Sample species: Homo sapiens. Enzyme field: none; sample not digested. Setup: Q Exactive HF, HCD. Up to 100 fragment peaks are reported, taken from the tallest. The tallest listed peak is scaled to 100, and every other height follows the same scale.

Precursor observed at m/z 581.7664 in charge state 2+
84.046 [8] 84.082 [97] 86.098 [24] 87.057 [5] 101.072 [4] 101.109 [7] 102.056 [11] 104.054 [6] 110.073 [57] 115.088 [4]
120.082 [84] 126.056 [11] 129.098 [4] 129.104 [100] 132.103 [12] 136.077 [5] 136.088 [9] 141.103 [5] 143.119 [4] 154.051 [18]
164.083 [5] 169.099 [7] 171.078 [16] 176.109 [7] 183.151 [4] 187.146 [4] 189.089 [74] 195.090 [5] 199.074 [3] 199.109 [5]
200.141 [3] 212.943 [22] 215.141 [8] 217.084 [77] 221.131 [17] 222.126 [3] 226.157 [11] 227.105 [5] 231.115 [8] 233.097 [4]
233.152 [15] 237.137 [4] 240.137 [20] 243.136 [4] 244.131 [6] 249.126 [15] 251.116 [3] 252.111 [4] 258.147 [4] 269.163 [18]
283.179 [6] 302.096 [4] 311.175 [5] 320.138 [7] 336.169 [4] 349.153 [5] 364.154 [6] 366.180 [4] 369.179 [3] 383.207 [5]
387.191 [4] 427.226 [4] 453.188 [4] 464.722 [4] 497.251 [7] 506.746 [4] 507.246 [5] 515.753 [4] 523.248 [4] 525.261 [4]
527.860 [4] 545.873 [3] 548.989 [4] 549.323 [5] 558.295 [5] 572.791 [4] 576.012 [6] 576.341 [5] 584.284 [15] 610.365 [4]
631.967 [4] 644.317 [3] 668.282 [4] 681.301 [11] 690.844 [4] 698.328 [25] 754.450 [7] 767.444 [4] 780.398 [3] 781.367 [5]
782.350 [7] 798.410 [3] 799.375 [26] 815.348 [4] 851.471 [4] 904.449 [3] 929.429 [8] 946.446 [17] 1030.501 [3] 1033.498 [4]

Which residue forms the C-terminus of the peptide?
Leucine or isoleucine, written L/I.

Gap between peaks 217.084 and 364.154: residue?
The match is phenylalanine (F): gap 147.070, residue mass 147.068.

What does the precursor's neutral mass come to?
The value is 1161.518 Da, the product of (m/z − 1.00728) and 2.

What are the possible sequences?
SEFTNSNNHL
ID confidence: 99%

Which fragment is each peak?
* 84.05 = imm(E-H2O)
* 86.10 = imm(L/I)
* 87.06 = imm(N)
* 102.06 = imm(E)
* 110.07 = imm(H)
* 120.08 = imm(F)
* 132.10 = y1
* 189.09 = a2
* 199.07 = b2-H2O
* 217.08 = b2
* 221.13 = internal FT-CO
* 231.12 = internal FT-H2O
* 249.13 = internal FT
* 252.11 = internal NH
* 269.16 = y2
* 364.15 = b3
* 366.18 = y3-NH3
* 383.21 = y3
* 453.19 = internal SNNH
* 464.72 = y8-H2O++
* 497.25 = y4
* 584.28 = y5
* 681.30 = y6-NH3
* 698.33 = y6
* 781.37 = y7-H2O
* 782.35 = y7-NH3
* 799.38 = y7
* 946.45 = y8
Probably co-isolated: KEEGPKEMTL, charge 2, m/z 581.30; its peaks: y2 233.15, b2 258.15, b3 387.19, b7 798.41, y8 904.45, b9 1030.50, y9 1033.50